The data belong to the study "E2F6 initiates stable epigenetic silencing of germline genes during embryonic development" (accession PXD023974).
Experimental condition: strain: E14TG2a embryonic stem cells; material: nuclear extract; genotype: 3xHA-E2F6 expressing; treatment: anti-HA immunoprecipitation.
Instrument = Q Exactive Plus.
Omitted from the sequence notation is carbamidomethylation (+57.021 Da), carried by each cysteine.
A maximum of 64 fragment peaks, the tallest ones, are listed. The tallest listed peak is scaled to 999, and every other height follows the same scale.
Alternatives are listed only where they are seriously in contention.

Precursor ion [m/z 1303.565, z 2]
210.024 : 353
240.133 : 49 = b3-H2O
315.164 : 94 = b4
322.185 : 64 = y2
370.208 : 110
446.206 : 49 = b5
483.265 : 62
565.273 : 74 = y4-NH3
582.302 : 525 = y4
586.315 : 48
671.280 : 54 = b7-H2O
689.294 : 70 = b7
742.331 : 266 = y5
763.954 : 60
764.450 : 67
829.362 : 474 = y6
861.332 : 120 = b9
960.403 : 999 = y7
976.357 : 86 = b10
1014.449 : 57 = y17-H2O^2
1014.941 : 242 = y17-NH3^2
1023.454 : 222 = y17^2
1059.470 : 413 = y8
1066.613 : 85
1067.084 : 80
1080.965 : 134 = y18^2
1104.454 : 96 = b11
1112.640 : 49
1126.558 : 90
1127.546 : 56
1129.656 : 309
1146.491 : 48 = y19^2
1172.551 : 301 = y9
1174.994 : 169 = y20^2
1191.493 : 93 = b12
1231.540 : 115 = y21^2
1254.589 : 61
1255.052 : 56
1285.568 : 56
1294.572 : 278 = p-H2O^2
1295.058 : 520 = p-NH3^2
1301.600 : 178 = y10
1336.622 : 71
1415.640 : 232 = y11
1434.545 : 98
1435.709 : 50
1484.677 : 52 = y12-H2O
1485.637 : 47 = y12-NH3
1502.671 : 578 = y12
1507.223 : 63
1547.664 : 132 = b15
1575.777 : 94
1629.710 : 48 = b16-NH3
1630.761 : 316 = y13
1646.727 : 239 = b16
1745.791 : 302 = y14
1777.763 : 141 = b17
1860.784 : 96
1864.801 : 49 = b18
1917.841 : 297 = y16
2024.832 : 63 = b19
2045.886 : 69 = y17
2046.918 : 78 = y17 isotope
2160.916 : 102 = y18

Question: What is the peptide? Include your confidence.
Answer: GSLGMDQGDDKSNELVMSCPYFR 99%

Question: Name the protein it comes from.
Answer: Signal-induced proliferation-associated 1-like protein 1 (Sipa1l1, Q8C0T5), residues 396 to 418.

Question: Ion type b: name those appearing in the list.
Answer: b4, b5, b7, b9, b10, b11, b12, b15, b16, b17, b18 and b19.

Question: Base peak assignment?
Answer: m/z 960.403 is labelled y7, which refers to the last 7 residues (MSCPYFR), charge 1+.